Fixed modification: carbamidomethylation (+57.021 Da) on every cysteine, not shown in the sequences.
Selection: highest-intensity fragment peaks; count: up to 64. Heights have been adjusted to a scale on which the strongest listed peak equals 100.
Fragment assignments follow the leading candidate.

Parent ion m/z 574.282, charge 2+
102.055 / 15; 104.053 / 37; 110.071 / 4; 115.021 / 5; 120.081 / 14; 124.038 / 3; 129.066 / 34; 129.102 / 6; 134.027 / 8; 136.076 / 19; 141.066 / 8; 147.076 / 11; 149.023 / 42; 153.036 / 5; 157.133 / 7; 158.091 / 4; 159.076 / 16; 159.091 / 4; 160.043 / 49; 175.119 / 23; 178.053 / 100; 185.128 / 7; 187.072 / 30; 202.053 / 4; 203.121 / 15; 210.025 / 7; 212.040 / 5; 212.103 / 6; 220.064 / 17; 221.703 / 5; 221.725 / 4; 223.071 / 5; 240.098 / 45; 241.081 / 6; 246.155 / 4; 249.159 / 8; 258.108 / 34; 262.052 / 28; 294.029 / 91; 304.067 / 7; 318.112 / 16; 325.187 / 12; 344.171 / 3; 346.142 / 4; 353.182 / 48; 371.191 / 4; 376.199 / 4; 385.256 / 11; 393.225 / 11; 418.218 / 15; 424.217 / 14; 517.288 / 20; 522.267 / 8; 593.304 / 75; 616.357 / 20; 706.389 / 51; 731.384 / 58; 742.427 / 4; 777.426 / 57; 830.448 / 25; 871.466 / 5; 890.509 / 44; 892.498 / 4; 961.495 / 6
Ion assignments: {"175.12": "y1 +R", "418.22": "y3 +GW", "517.29": "y4 +V", "616.36": "y5 +V", "731.38": "y6 +D", "830.45": "y7 +V", "961.50": "y8 +M", "187.07": "b2 +GE", "318.11": "b3 +M", "158.09": "y1-NH3", "344.17": "y2-NH3", "159.08": "a2", "346.14": "internal MVD", "371.19": "internal DVVG", "102.06": "immonium E", "104.05": "immonium M", "159.09": "immonium W"}
Peptide candidates:
* GEMVDVVGWR, high, 99%
Modifications: none; Elemental formula: C50H78N14O15S; Calculated monoisotopic mass: 1146.5492 Da; Explained intensity: 24%; Bond coverage: 7 of 9; Order not shown by the fragments: G1-E2, G8-W9

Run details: Digestion protease: trypsin. Spectra from Orbitrap Fusion. Multiply charged fragments may be listed at their singly charged m/z, since the data were charge-deconvoluted.